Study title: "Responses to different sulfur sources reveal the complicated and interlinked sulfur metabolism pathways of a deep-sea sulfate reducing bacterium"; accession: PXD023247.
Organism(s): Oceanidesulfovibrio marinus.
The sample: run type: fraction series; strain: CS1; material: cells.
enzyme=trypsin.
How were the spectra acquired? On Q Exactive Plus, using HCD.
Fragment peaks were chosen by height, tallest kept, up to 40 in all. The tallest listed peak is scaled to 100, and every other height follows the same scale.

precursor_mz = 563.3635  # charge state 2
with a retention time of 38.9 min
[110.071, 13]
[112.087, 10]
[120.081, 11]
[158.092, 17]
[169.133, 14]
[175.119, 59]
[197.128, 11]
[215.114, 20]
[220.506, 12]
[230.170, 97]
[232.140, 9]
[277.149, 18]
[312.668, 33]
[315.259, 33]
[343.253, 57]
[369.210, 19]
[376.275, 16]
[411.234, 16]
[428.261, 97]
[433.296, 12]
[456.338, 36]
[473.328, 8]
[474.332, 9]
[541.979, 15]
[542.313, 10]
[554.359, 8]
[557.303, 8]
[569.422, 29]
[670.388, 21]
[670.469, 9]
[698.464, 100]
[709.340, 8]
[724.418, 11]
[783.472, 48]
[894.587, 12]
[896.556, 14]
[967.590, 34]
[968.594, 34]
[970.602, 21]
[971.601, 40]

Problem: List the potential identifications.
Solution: [TMT6plex]-IILEPVGR (99%)

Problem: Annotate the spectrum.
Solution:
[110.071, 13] unassigned
[112.087, 10] Imm-R-NH3
[120.081, 11] unassigned
[158.092, 17] y1-NH3
[169.133, 14] internal-PV-CO
[175.119, 59] y1
[197.128, 11] internal-PV
[215.114, 20] y2-NH3
[220.506, 12] unassigned
[230.170, 97] tag ion
[232.140, 9] y2
[277.149, 18] unassigned
[312.668, 33] unassigned
[315.259, 33] a1
[343.253, 57] b1
[369.210, 19] unassigned
[376.275, 16] unassigned
[411.234, 16] y4-NH3
[428.261, 97] y4
[433.296, 12] unassigned
[456.338, 36] b2
[473.328, 8] unassigned
[474.332, 9] unassigned
[541.979, 15] unassigned
[542.313, 10] unassigned
[554.359, 8] p-H2O 2+
[557.303, 8] y5
[569.422, 29] b3
[670.388, 21] y6
[670.469, 9] a4
[698.464, 100] b4
[709.340, 8] unassigned
[724.418, 11] unassigned
[783.472, 48] y7
[894.587, 12] b6
[896.556, 14] unassigned
[967.590, 34] unassigned
[968.594, 34] unassigned
[970.602, 21] unassigned
[971.601, 40] unassigned

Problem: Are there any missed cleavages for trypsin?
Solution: There are none.

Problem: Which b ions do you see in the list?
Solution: b1, b2, b3, b4 and b6.

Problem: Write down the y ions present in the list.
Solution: y1, y2, y4, y5, y6 and y7.